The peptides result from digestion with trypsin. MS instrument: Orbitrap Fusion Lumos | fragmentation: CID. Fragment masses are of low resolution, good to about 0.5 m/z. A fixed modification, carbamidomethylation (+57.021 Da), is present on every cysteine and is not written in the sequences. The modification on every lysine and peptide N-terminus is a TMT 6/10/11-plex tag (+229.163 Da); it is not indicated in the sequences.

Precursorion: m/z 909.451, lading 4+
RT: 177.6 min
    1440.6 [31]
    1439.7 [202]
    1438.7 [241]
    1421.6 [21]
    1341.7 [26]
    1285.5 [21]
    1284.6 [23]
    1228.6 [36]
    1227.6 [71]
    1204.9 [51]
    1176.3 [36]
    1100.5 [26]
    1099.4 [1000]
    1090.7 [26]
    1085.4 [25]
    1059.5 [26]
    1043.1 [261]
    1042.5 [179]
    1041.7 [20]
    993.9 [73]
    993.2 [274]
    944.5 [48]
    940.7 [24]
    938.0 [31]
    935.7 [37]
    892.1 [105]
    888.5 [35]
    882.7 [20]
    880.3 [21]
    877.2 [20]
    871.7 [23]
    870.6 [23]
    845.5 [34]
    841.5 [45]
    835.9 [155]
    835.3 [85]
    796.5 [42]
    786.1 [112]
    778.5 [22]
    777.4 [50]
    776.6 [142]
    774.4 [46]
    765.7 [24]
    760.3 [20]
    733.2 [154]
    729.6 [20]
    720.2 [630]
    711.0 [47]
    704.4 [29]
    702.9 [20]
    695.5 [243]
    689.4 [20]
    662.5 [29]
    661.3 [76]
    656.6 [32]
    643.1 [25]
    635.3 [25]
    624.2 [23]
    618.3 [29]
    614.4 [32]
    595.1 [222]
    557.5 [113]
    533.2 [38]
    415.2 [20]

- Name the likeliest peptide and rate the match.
  DNPHFENGETSIVISDVLPGGPADGLLQENDR (prob. 99%)

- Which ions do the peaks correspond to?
  533.2: y4+; 614.4: y11++; 635.3: b9++; 661.3: y5+; 662.5: y5+ 13C; 720.2: y14++; 774.4: y6+; 776.6: y15++; 786.1: b12++; 835.3: b13++; 892.1: b14++; 944.5: y8+; 993.2: b16++; 1042.5: b17++ or y9-NH3+; 1059.5: y9+; 1099.4: b18++; 1176.3: b20++; 1227.6: y11+; 1228.6: y11+ 13C; 1284.6: y12+; 1285.5: y12+ 13C; 1341.7: y13+; 1438.7: y14+

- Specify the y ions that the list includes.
  y4, y5, y6, y8, y9, y11, y12, y13, y14 and y15.

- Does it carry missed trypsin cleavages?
  It has none.